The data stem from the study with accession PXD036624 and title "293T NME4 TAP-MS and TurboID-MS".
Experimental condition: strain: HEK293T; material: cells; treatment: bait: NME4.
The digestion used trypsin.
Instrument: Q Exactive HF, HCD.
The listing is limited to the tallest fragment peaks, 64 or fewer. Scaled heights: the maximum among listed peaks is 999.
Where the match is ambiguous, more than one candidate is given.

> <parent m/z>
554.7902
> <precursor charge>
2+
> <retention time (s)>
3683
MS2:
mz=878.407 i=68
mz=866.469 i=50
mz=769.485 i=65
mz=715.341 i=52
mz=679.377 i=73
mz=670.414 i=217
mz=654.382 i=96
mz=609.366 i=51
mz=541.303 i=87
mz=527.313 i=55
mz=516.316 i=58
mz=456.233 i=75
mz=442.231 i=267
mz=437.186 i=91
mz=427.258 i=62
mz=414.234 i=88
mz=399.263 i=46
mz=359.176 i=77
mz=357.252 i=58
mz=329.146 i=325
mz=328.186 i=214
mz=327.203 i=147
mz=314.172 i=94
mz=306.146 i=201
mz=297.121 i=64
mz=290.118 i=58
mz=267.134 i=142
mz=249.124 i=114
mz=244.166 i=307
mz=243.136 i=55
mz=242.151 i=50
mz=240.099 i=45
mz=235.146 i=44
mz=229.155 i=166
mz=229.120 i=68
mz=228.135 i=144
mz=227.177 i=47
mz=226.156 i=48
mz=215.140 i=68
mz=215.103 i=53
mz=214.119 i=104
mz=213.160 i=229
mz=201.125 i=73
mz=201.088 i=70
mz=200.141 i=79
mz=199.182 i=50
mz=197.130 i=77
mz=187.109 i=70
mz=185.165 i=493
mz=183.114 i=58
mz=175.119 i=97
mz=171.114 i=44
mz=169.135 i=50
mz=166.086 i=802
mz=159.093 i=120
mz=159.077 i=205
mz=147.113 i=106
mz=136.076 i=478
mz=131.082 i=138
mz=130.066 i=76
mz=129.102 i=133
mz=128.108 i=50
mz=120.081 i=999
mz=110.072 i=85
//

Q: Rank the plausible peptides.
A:
- VLDVNLMGTF - 99%

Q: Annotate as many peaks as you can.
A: 166.086 is y1+, 267.134 is y2+, 213.160 is b2+, 328.186 is b3+, 427.258 is b4+, 541.303 is b5+, 654.382 is b6+, 249.124 is y2-H2O+, 306.146 is y3-H2O+, 437.186 is y4-H2O+, 878.407 is y8-H2O+, 185.165 is a2+, 399.263 is a4+, 131.082 is int(GT-CO), 159.077 is int(GT), 187.109 is int(DV-CO), 200.141 is int(NL-CO), 201.125 is int(LD-CO), 214.119 is int(VN), 215.103 is int(DV), 228.135 is int(NL), 229.120 is int(LD), 290.118 is int(MGT), 327.203 is int(VNL), 329.146 is int(DVN), 359.176 is int(NLM), 442.231 is int(LDVN), 120.081 is F immonium

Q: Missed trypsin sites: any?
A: It has none.

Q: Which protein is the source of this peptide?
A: 3-hydroxyacyl-CoA dehydrogenase type-2 (HSD17B10, Q99714), residues 117 to 126.

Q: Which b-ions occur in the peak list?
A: b2, b3, b4, b5 and b6.